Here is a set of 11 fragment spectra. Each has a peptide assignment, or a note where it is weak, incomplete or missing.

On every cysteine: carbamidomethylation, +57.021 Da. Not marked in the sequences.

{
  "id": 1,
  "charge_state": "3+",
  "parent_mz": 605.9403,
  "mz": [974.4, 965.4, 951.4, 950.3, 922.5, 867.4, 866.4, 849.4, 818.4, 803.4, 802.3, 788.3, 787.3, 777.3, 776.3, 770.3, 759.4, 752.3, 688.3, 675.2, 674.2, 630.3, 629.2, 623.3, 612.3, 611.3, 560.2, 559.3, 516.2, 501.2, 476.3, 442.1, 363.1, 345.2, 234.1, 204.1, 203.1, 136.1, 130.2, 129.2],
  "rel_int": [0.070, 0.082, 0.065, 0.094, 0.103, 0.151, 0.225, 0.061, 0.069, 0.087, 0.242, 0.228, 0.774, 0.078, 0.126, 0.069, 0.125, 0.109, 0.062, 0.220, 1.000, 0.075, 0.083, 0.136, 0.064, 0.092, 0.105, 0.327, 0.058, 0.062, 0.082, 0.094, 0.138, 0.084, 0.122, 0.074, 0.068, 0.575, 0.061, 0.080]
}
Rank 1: TREGN[Deamidated]DLYNEM[Oxidation]IESK
Assignment confidence: strong
Fragment ions: 129.2 y1-18, 136.1 Y immonium, 234.1 y2, 345.2 y3-18, 363.1 y3, 476.3 y4, 559.3 b5, 560.2 b5 13C, 623.3 y5, 629.2 y10^2, 674.2 b6, 675.2 b6 13C, 752.3 y6, 770.3 b7-17, 787.3 b7, 788.3 b7 13C, 866.4 y7, 867.4 y7 13C, 950.3 b8, 951.4 b8 13C

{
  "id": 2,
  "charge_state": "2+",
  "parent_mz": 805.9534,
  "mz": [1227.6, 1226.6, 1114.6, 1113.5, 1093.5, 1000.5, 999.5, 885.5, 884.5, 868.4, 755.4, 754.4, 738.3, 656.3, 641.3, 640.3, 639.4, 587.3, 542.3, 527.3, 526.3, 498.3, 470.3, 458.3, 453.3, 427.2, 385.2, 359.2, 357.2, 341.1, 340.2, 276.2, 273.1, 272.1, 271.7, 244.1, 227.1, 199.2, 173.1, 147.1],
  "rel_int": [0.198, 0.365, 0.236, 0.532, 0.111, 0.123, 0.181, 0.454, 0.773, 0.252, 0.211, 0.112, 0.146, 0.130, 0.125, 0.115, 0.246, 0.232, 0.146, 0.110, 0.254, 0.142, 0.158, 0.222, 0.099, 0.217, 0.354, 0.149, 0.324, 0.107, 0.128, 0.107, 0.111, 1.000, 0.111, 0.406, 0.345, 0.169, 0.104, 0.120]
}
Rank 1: N[Deamidated]GVILNDPTVEVLVK
Assignment confidence: very strong
Fragment ions: 147.1 y1, 173.1 b2, 244.1 a3, 272.1 b3, 357.2 a4, 359.2 y3, 385.2 b4, 458.3 y4, 470.3 a5, 498.3 b5, 587.3 y5, 884.5 y8, 885.5 y8 13C, 999.5 y9, 1000.5 y9 13C, 1113.5 y10, 1114.6 y10 13C, 1226.6 y11, 1227.6 y11 13C

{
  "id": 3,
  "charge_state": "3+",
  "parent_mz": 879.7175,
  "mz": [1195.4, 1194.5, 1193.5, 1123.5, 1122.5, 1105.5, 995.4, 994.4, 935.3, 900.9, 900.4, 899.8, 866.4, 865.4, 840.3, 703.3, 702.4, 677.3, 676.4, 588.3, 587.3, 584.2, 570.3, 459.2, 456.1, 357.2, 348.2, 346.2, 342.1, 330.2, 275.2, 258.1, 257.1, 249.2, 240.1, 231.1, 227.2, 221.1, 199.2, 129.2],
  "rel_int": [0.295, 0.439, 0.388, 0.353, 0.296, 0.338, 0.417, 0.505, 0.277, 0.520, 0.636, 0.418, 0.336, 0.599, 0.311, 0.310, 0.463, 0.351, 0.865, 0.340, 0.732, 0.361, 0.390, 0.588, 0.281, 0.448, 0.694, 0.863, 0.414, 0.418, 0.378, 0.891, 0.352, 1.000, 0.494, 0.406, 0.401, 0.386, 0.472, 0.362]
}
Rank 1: M[Oxidation]TVEQYAPEDNQAQEYDQLAQK with a sodium ion in place of a proton (+21.982 Da) (unlocalised)
Assignment confidence: strong
Fragment ions: 221.1 a2, 231.1 b2-18, 249.2 b2, 257.1 y2-18, 275.2 y2, 330.2 b3-18, 346.2 y3, 348.2 b3, 459.2 y4, 587.3 y5, 588.3 y5 13C, 702.4 y6, 865.4 y7, 866.4 y7 13C, 900.4 y15^2, 935.3 y16^2, 994.4 y8, 1122.5 y9, 1193.5 y10

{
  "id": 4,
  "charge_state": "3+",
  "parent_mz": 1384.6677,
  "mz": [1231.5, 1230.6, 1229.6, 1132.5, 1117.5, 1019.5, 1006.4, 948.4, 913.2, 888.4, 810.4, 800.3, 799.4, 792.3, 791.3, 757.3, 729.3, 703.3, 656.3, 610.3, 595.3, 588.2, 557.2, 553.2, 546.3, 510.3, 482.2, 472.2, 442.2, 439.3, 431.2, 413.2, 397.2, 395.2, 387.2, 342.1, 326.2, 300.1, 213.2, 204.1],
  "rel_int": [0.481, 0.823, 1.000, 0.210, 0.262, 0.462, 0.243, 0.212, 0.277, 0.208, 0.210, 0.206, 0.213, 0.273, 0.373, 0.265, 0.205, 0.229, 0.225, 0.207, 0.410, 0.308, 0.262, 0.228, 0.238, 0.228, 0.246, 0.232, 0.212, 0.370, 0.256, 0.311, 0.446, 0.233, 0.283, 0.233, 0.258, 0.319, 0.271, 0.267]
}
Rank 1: EVAVDGWVGGFEQSNPAFAYPSPDLSSLPILDNMDNIGK isolated at M+2
Assignment confidence: strong
Fragment ions: 204.1 y2, 300.1 b3, 413.2 y4-18, 431.2 y4, 510.3 y9^2, 546.3 y5, 553.2 b6-18, 729.3 a7, 757.3 b7, 791.3 y7, 888.4 y8-18, 1019.5 y9, 1117.5 b11, 1132.5 y10, 1229.6 y11, 1230.6 y11 13C

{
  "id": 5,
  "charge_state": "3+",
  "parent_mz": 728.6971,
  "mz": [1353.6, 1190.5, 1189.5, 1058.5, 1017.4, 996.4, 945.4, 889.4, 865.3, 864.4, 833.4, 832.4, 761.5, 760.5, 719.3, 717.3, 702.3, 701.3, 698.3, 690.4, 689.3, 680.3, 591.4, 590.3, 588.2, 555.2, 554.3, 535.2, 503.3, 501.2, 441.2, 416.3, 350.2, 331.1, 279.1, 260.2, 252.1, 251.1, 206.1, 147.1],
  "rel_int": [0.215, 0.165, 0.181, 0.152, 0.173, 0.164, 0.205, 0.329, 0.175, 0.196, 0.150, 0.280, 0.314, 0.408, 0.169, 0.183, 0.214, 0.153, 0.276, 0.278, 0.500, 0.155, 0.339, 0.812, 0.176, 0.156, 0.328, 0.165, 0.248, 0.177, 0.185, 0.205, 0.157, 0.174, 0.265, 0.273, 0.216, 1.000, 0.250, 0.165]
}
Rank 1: MFGFVHLYN[Deamidated]GQEAVSSGVIK
Assignment confidence: strong
Lower-ranked matches: MFGFVHLYNGQ[Deamidated]EAVSSGVIK (very weak)
The doubt is over which residue is modified.
Fragment ions for the first candidate: 147.1 y1, 251.1 a2, 260.2 y2, 279.1 b2, 416.3 y4, 503.3 y5, 535.2 y15^3, 554.3 a5, 590.3 y6, 591.4 y6 13C, 689.3 y7, 690.4 y7 13C, 701.3 b6-18, 719.3 b6, 760.5 y8, 832.4 b7, 833.4 b7 13C, 889.4 y9, 1017.4 y10, 1189.5 y12, 1190.5 y12 13C

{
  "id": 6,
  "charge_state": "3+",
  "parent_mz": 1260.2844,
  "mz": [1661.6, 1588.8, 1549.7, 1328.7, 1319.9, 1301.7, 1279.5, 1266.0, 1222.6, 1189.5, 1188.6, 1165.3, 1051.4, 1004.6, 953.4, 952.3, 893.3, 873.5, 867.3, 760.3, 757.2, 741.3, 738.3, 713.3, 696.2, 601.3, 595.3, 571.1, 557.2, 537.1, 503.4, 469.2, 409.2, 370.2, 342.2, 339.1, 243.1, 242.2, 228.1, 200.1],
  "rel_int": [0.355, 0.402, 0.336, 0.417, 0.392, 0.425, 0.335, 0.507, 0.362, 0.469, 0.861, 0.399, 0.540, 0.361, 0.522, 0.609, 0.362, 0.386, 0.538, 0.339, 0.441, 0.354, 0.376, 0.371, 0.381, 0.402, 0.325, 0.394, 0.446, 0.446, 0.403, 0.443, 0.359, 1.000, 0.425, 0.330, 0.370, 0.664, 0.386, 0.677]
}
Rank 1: IQQVVNAQGANVDYEEFIDNQTLHVSQAAWFSR isolated at M+1
Assignment confidence: moderate
Lower-ranked matches: IQQVVNAQGANVDYEEFIDN[Deamidated]QTLHVSQAAWFSR (very weak)
A deamidated peptide is hard to tell from a heavier isotope of the unmodified one.
Fragment ions for the first candidate: 242.2 b2, 342.2 a3, 370.2 b3, 409.2 y3, 469.2 b4, 595.3 y4, 760.3 y19^3, 952.3 y8, 1051.4 y9, 1188.6 y10, 1189.5 y10 13C, 1222.6 b12 or y32^3, 1301.7 y11

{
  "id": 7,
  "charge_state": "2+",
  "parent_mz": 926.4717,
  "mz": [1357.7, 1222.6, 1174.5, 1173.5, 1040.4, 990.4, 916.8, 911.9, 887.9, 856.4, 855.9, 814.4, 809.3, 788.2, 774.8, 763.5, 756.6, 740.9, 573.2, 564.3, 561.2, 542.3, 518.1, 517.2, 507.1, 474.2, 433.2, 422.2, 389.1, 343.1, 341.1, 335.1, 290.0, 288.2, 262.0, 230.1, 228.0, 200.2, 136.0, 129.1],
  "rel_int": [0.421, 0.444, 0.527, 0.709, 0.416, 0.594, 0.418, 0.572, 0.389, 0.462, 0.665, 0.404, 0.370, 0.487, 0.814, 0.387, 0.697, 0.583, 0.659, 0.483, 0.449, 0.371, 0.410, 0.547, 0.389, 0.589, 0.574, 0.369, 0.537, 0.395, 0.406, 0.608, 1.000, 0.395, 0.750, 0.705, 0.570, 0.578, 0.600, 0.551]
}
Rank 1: CEVQISYAIGVAKPVSM
Assignment confidence: strong
Fragment ions: 136.0 Y immonium, 262.0 a2, 290.0 b2, 389.1 b3, 433.2 y4, 517.2 b4, 561.2 y5, 788.2 y8, 1222.6 y12

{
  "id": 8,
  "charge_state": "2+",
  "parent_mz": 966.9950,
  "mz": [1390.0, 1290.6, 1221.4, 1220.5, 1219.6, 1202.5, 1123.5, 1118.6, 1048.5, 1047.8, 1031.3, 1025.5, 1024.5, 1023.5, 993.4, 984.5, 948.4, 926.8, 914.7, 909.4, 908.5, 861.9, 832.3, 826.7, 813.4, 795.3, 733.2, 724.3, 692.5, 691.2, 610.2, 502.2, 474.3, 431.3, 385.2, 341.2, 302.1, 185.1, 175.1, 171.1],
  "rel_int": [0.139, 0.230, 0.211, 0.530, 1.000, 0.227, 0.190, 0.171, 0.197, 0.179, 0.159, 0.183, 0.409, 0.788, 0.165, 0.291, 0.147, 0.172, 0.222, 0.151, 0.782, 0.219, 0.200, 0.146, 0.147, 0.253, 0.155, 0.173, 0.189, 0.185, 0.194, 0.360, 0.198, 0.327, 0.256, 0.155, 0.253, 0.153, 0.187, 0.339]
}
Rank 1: LVPGFEAPVN[Deamidated]LAYSQGNR
Assignment confidence: strong
Fragment ions: 175.1 y1, 185.1 a2, 474.3 y4, 610.2 y11^2, 724.3 y6, 795.3 y7, 908.5 y8, 909.4 y8 13C, 1023.5 y9, 1024.5 y9 13C, 1025.5 b10, 1202.5 y11-17, 1219.6 y11, 1220.5 y11 13C, 1290.6 y12

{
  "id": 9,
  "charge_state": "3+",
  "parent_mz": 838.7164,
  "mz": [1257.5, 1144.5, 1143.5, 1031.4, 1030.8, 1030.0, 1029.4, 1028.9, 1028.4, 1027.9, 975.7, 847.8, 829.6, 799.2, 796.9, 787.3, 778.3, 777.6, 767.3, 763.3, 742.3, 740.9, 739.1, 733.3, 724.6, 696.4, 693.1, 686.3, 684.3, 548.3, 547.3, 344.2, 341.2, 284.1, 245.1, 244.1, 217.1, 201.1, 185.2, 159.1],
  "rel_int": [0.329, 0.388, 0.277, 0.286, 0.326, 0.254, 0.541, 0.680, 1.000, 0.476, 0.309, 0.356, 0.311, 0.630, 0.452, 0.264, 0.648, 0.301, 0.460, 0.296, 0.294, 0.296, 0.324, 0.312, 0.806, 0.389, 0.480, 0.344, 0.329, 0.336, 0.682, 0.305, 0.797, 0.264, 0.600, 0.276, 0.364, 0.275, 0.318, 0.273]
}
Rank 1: DLELREEEENIDDWEQEPPK isolated at M+1
Assignment confidence: weak
Fragment ions: 159.1 W immonium, 201.1 a2, 244.1 y2, 341.2 y3, 686.3 y11^2 or b11^2, 1028.4 y8, 1143.5 y9 or b9, 1257.5 b10

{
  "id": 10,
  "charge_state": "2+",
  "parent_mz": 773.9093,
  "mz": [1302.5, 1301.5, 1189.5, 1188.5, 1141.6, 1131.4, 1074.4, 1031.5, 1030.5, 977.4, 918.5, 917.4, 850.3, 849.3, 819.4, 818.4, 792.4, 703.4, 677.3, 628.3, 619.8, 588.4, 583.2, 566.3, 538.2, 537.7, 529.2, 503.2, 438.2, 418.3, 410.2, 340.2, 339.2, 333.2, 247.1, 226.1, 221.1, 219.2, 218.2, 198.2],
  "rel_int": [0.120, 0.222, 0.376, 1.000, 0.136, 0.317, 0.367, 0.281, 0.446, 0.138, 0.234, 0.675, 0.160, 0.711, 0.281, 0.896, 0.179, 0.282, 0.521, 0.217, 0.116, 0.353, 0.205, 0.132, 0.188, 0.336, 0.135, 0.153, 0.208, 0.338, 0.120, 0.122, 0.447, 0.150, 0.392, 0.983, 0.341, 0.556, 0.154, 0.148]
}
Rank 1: YGAPQIVN[Deamidated]DGITVAK
Assignment confidence: very strong
Fragment ions: 218.2 y2, 221.1 b2, 410.2 y8^2, 418.3 y4, 588.4 y6, 628.3 y12^2, 703.4 y7, 818.4 y8, 819.4 y8 13C, 917.4 y9, 918.5 y9 13C, 1030.5 y10, 1031.5 y10 13C, 1141.6 y11-17

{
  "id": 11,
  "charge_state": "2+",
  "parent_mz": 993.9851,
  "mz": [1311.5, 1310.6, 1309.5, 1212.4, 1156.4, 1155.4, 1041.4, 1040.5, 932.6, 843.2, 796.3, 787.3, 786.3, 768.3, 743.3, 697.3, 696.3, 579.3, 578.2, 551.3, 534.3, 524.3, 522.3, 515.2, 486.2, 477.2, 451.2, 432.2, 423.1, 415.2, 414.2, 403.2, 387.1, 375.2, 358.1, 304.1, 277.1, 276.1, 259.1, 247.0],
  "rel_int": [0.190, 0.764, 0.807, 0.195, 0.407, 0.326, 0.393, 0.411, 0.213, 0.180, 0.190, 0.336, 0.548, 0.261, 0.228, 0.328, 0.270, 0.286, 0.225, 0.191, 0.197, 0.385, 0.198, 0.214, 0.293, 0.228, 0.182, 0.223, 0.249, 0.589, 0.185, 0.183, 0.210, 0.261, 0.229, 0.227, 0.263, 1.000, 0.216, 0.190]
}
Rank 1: GVFQFVPGN[Deamidated]GSTVGDFMVK
Assignment confidence: moderate
Fragment ions: 276.1 a3, 304.1 b3, 414.2 b4-18, 415.2 b4-17, 432.2 b4, 524.3 y4, 551.3 a5, 578.2 y11^2, 579.3 b5, 696.3 y6, 1040.5 y10, 1155.4 y11, 1212.4 y12, 1309.5 y13, 1310.6 y13 13C

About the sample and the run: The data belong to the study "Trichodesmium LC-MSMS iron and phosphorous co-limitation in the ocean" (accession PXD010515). Taxon: Trichodesmium erythraeum IMS101. Conditions of this sample: strain: IMS101. The protease here was trypsin. Which instrument? Orbitrap Fusion. Expect fragment mass errors of up to 0.5 m/z.